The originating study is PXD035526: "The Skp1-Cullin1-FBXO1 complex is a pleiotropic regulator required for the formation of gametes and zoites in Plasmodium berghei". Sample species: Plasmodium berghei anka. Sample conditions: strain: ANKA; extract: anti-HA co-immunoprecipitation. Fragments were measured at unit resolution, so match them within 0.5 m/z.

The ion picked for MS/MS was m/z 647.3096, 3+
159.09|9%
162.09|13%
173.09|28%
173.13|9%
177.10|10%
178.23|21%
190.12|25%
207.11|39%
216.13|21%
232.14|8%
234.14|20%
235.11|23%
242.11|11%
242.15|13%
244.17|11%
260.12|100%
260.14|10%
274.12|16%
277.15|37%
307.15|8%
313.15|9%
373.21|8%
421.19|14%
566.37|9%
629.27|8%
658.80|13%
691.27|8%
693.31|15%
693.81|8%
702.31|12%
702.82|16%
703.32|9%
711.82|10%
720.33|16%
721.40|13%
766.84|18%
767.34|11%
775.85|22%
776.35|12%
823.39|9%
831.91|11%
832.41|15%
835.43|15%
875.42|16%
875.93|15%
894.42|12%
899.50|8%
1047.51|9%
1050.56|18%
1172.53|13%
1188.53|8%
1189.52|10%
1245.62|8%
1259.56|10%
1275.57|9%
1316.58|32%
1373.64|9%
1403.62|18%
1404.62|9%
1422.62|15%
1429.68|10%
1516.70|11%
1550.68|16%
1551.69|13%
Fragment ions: none
Proposed peptide: none found
Neutral mass: 1938.907 Da